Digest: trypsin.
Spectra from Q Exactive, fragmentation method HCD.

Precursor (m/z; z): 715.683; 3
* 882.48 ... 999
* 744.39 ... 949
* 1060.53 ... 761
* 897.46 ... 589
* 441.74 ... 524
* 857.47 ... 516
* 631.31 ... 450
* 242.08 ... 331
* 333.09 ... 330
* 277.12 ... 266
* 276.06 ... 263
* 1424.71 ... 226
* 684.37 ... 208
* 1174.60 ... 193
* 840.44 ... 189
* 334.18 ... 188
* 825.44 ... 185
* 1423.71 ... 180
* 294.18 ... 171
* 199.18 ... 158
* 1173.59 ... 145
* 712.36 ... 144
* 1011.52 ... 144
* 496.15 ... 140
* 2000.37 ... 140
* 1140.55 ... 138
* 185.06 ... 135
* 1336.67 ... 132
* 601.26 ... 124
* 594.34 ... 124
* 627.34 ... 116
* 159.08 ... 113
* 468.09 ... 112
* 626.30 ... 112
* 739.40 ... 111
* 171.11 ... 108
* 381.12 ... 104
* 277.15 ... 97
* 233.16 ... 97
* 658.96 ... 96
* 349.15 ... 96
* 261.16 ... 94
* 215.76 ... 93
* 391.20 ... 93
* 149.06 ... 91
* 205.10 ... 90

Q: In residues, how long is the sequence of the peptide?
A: 18 residues.

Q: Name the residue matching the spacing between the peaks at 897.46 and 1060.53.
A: The gap comes to 163.07. The residue that fits is tyrosine (Y), residue mass 163.06.

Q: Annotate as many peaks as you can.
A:
- b(2), 276.06
- b(3), 333.09
- internal GYL, 334.18
- internal C(+57.02)GY, 381.12
- b(4), 496.15
- y(5), 626.30
- y(12)++, 712.36
- y(6), 739.40
- y(14)++, 825.44
- y(7), 840.44
- y(8), 897.46
- y(9), 1060.53
- y(10), 1173.59
- y(10) iso1, 1174.60
- y(11), 1336.67
- y(12), 1423.71
- y(12) iso1, 1424.71

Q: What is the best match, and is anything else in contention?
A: DC(+57.02)GYLISYIYGTLDQHAR [fairly high]

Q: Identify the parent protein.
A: ATP-dependent RNA helicase DBP10 (DBP10, Q12389), residues 454 to 471.

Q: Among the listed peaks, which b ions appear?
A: b2, b3 and b4.